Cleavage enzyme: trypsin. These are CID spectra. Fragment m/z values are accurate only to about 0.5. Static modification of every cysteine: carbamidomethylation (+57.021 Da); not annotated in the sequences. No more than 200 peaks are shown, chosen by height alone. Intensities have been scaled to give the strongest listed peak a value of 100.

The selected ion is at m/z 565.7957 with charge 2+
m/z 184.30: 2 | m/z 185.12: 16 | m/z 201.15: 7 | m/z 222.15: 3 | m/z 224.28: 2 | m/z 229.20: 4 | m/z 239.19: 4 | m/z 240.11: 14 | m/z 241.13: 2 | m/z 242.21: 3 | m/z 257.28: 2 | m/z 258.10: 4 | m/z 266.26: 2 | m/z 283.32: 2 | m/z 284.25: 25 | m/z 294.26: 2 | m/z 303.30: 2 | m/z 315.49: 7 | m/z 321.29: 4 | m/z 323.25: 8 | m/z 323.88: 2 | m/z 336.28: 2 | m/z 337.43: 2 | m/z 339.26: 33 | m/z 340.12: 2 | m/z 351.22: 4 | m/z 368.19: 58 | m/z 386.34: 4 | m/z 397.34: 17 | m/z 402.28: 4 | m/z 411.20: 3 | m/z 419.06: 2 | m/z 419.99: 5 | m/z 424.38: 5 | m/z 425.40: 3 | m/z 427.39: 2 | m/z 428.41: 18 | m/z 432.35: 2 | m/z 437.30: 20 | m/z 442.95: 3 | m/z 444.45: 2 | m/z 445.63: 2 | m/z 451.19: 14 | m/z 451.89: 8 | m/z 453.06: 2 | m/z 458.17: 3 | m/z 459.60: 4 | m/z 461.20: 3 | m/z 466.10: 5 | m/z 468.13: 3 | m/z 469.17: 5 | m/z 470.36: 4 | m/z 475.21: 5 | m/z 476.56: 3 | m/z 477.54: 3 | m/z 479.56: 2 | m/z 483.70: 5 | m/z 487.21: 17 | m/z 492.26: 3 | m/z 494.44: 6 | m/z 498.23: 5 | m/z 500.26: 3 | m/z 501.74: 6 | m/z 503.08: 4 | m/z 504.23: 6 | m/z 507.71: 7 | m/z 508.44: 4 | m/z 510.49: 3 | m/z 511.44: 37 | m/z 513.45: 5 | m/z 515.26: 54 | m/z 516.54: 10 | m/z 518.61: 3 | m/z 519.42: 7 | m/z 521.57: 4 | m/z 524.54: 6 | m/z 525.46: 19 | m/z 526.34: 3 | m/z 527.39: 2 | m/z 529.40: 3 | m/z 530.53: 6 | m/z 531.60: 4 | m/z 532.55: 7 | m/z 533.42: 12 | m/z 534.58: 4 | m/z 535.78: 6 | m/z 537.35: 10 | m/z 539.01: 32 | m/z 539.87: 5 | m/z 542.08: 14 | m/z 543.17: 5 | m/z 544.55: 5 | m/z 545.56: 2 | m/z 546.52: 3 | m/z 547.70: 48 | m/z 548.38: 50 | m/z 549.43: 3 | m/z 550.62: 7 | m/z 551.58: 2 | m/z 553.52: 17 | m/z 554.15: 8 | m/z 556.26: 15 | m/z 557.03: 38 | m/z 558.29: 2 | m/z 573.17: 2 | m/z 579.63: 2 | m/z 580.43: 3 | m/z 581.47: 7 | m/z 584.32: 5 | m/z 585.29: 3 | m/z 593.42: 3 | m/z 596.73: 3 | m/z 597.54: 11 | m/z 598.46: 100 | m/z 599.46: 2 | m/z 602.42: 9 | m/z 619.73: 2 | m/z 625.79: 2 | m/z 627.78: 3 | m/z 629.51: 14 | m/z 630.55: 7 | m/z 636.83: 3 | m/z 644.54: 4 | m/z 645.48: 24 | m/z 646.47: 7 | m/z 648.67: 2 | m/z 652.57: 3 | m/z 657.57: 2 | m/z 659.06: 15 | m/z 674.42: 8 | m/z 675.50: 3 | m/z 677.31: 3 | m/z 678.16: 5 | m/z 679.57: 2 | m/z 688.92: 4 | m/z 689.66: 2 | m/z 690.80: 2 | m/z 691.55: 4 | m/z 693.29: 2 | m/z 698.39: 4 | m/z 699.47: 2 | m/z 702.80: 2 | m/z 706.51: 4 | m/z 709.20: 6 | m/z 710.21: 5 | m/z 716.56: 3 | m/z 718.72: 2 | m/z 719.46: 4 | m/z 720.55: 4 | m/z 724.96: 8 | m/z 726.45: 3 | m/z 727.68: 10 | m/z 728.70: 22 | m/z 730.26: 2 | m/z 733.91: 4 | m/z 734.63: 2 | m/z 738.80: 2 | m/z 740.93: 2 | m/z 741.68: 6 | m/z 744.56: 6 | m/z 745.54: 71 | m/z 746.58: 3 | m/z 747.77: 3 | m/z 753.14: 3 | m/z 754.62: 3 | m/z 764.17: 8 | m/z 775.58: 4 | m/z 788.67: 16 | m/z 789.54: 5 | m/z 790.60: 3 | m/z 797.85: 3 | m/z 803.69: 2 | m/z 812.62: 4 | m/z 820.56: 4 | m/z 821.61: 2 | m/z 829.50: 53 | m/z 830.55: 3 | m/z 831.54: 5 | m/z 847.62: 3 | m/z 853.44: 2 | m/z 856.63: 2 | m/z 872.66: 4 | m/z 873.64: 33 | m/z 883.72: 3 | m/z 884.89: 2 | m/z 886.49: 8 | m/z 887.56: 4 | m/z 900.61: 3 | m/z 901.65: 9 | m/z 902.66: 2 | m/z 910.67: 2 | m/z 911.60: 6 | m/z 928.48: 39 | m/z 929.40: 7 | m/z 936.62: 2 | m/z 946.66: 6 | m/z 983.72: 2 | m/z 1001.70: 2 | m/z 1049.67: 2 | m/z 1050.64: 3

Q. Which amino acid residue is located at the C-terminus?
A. That is arginine (R).

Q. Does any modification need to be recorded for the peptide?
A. Yes, namely a heavy SILAC label on R9.

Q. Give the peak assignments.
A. y(1) +R(+10.01) = 185.12; y(2) +V = 284.25; y(3) +L = 397.34; y(4) +N = 511.44; y(5) +S = 598.46; y(6) +F = 745.54; y(7) +Q = 873.64; y(7)²⁺ = 437.30; b(3) +EQQ = 386.34; b(4) +F = 533.42; b(2)-H2O = 240.11; b(3)-H2O = 368.19; b(4)-H2O = 515.26; b(5)-H2O = 602.42; b(7)-H2O = 829.50; b(8)-H2O = 928.48; prec-H2O²⁺ = 557.03; b(4) isotope = 534.58; y(5) isotope = 599.46; y(6) isotope = 746.58; b(8)-H2O isotope = 929.40

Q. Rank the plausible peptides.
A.
1. EQQFSNLVR(+10.01), very strong, 99%

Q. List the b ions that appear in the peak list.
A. b3 and b4.

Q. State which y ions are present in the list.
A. y1, y2, y3, y4, y5, y6 and y7.